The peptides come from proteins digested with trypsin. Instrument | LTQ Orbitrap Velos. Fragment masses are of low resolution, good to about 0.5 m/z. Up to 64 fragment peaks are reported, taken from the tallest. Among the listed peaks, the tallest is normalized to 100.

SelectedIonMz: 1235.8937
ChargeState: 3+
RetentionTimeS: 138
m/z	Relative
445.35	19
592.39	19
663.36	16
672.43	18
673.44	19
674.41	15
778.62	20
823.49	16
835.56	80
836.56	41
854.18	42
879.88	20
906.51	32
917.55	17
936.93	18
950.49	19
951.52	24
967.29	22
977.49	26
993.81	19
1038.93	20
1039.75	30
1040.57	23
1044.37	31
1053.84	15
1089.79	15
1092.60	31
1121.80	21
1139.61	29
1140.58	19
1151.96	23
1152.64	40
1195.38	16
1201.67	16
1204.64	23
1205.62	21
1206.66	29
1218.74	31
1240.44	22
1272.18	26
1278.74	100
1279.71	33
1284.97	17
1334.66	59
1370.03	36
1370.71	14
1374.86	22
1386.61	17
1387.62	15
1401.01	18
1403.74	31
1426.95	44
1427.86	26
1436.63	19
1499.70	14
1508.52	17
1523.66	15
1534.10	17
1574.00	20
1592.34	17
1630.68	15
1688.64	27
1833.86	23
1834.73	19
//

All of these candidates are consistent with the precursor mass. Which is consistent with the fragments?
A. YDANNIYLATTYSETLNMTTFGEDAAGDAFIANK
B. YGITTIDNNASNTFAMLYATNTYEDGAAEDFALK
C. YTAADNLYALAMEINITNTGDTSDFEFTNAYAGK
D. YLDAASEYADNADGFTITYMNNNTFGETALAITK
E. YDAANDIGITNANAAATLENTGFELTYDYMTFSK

A = YDANNIYLATTYSETLNMTTFGEDAAGDAFIANK. Matches (b and y ions) = 25 for A, 1 for B, 4 for C, 2 for D and 3 for E.

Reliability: almost certain
Interpreted peaks: 445.35 is y4; 592.39 is y5; 663.36 is y6 or a6; 673.44 is b6-H2O; 778.62 is y7; 835.56 is y8; 836.56 is y8 isotope; 879.88 is y17^2; 906.51 is y9; 936.93 is y18^2; 950.49 is b8-NH3; 977.49 is y10; 993.81 is y19^2; 1044.37 is y20^2; 1092.60 is y11; 1139.61 is b10; 1140.58 is b10 isotope; 1151.96 is y22^2; 1204.64 is y12-NH3; 1205.62 is y12-NH3 isotope; 1278.74 is y13; 1279.71 is y13 isotope; 1334.66 is y25^2; 1370.03 is y26^2; 1386.61 is b12-NH3; 1387.62 is b12-NH3 isotope; 1401.01 is b25^2; 1403.74 is b12; 1426.95 is y27^2; 1436.63 is b26^2; 1508.52 is y28^2; 1833.86 is b16; 1834.73 is b16 isotope